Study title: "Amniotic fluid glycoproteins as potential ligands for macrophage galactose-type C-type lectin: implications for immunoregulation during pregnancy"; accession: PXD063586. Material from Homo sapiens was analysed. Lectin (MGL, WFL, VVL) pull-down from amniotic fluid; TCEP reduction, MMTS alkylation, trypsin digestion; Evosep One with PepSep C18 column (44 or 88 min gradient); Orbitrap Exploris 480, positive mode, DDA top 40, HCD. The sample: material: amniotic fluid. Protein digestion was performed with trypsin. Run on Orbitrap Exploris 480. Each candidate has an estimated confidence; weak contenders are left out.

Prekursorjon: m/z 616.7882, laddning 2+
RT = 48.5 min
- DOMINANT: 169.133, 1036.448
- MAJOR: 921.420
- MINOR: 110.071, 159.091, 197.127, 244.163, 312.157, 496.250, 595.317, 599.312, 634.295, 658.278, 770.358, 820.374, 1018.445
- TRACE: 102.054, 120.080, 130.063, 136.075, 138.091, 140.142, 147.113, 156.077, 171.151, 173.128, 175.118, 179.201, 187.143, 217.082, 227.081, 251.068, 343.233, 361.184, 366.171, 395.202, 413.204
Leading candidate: [Delta:H(2)C(2)]-AVDTWSWGER (0.80)
Peak identities:
- immonium E, 102.05
- immonium W, 159.09
- a2, 169.13
- y1, 175.12
- b2, 197.13
- int(DT), 217.08
- b3, 312.16
- y3, 361.18
- b4, 413.20
- y5, 634.30
- y6, 820.37
- y7, 921.42
- y8-H2O, 1018.45
- y8, 1036.45